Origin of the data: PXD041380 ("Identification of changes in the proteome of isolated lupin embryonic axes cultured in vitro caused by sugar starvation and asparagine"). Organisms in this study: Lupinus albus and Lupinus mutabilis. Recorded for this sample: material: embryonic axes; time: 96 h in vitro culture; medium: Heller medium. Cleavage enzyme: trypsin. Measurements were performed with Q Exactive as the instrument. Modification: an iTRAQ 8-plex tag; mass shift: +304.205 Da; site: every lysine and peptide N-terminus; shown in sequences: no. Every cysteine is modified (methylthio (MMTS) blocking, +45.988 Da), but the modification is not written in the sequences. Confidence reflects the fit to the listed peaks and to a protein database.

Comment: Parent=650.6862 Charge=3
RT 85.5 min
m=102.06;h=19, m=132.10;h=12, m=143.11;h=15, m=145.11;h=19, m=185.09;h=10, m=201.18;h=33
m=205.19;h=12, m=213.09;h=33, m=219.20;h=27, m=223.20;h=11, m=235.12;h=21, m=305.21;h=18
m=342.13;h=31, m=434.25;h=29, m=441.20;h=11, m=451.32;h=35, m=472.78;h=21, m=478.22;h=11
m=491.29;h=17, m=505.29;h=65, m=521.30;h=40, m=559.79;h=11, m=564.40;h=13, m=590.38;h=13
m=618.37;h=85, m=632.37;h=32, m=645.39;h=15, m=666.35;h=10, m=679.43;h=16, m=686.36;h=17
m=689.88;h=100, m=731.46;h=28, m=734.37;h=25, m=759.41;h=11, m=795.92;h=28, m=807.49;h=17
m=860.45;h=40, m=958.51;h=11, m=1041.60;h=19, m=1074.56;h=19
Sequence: WENPKDPDEVL
Probability: 99%
Runners-up: none
Chemical formula: C74[13C]14H136N20[15N]2O27
Calculated monoisotopic mass: 1949.0356 Da
Precursor mass error: +0.6 ppm
Observed mass: 1949.037 Da
Termini: one end was not made by the enzyme
Order not shown by the fragments: E2-N3, P4-K5, P7-D8, V10-L11
Explained peaks:
b1 491.29
b3 734.37
b5²⁺ 632.37
b6²⁺ 689.88
b8²⁺ 795.92
b9²⁺ 860.45
int. PDE 342.13
int. PDEV 441.20
int. PKD 645.39
intact tag 305.21